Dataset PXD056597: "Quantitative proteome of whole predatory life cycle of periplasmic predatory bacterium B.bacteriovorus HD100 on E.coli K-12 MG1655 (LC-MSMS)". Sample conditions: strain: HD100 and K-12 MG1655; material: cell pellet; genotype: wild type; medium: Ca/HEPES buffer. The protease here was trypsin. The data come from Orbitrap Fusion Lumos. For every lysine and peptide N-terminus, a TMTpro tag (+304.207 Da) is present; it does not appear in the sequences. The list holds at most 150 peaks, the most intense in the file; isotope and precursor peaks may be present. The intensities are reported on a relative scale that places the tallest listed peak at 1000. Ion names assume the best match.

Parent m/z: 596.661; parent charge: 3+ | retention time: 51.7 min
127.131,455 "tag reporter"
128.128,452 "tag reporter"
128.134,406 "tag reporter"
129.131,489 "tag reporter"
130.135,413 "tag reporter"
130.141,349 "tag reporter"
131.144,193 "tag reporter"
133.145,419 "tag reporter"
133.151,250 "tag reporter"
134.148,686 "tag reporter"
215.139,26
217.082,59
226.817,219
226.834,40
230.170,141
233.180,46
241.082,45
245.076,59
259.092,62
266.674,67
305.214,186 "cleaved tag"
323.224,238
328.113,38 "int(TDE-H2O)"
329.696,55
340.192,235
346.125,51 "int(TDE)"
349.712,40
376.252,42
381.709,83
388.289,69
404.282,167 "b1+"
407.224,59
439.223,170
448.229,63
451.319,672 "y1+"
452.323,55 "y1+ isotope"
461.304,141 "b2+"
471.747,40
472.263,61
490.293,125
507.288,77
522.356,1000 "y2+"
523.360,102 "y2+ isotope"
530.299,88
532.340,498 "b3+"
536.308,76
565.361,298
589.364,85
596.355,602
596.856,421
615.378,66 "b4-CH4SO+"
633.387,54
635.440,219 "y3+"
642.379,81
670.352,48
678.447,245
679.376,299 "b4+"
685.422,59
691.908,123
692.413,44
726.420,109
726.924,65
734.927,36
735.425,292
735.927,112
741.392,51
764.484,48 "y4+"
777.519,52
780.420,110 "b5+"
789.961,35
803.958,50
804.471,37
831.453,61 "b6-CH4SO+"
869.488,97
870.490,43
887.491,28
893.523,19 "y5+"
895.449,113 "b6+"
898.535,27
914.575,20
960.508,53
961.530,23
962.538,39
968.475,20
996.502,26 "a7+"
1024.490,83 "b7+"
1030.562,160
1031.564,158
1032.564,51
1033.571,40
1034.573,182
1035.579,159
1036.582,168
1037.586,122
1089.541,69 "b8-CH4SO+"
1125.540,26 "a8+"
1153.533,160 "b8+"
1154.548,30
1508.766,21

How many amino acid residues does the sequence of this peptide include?
The peptide is 11 residues long.

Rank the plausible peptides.
VGAM(+15.99)TDEEIAK
Reliability: near certain

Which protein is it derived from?
A rare lipoprotein A (rlpA, Q6MI39), residues 73 to 83.

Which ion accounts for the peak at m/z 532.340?
The annotation at m/z 532.340 is b3+, which stands for the first 3 residues (VGA), charge 1+.